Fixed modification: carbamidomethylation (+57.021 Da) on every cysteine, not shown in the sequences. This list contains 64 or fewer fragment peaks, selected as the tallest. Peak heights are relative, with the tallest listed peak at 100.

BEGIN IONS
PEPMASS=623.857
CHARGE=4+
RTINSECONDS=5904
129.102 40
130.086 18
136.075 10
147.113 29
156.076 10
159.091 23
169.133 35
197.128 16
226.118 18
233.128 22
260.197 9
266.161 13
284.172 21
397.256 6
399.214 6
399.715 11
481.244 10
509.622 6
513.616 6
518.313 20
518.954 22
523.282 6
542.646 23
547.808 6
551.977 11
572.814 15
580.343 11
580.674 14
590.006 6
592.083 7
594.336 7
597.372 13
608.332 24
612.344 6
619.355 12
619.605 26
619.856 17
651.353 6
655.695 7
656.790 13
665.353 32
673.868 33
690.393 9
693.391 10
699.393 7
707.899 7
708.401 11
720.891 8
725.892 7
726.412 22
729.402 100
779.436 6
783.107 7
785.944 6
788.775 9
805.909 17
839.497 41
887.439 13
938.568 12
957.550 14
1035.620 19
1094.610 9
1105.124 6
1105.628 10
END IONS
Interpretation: [Carbamyl]-ADRVYRQLVANKPVLESLLHK [70%]
Neutral mass: 2491.399 Da
Identified fragments: y1-H2O at 129.102; y1-NH3 at 130.086; imm. Y at 136.075; y1 at 147.113; internal PV-CO at 169.133; internal PV at 197.128; y2-H2O at 266.161; y2 at 284.172; y3 at 397.256; y9++ at 518.313; b13+++ at 518.954; b8++ at 523.282; b14+++ at 551.977; b9++ at 572.814; y5-NH3 at 580.343; y5 at 597.372; b10++ at 608.332; precursor-H2O++++ at 619.355; precursor-NH3++++ at 619.605; precursor-NH3++++ isotope at 619.856; b11++ at 665.353; b18+++ at 699.393; y6-H2O at 708.401; b12-NH3++ at 720.891; y6 at 726.412; b12++ at 729.402; y7 at 839.497; y8 at 938.568; y9 at 1035.620; b19++ at 1105.124; b19++ isotope at 1105.628

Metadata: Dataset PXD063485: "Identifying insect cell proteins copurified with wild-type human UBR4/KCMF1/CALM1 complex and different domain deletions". Organism: Trichoplusia ni. Sample details: strain: High Five cells; material: purified recombinant human UBR4/KCMF1/CALM1 complex with copurified insect proteins; extract: HisTrap affinity and size-exclusion purification. Proteins were proteolysed with trypsin. Spectra were recorded on Orbitrap Exploris 480 using HCD fragmentation.